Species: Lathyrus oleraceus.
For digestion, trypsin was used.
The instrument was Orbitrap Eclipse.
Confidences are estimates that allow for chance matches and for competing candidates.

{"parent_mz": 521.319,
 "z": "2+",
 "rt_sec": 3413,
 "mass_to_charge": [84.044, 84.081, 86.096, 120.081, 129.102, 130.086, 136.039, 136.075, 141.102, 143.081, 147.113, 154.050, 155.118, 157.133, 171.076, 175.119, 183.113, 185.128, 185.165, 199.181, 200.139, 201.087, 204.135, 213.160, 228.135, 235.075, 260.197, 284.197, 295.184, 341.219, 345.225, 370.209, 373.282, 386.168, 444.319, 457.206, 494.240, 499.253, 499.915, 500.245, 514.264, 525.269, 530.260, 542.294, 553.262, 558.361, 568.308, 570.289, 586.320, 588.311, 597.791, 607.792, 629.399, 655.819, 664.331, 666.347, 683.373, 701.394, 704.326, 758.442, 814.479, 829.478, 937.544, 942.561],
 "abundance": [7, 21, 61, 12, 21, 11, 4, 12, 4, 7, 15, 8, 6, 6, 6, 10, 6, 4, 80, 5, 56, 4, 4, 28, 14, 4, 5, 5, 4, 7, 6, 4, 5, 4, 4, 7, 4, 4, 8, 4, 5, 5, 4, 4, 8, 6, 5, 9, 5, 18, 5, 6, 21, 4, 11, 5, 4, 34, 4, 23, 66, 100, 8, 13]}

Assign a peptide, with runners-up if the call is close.
#1 VLAEANALLK	high

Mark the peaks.
84.04 imm. E-H2O, 84.08 imm. K-NH3, 86.10 imm. L/I, 129.10 y1-H2O, 130.09 y1-NH3, 147.11 y1, 157.13 LA-CO internal, 185.13 LA internal, 185.17 a2, 201.09 AE internal, 213.16 b2, 260.20 y2, 284.20 b3, 370.21 ANAL internal, 373.28 y3, 386.17 AEAN internal, 444.32 y4, 558.36 y5, 629.40 y6, 758.44 y7, 829.48 y8, 942.56 y9

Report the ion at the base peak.
The peak at m/z 829.478 is assigned to y8, which represents the last 8 residues (AEANALLK), charge 1+.

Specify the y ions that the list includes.
y1, y2, y3, y4, y5, y6, y7, y8 and y9.

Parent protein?
AIG1-type G domain-containing protein (KIW84_050071, A0A9D4WKN5, Pisum sativum), residues 740 to 749.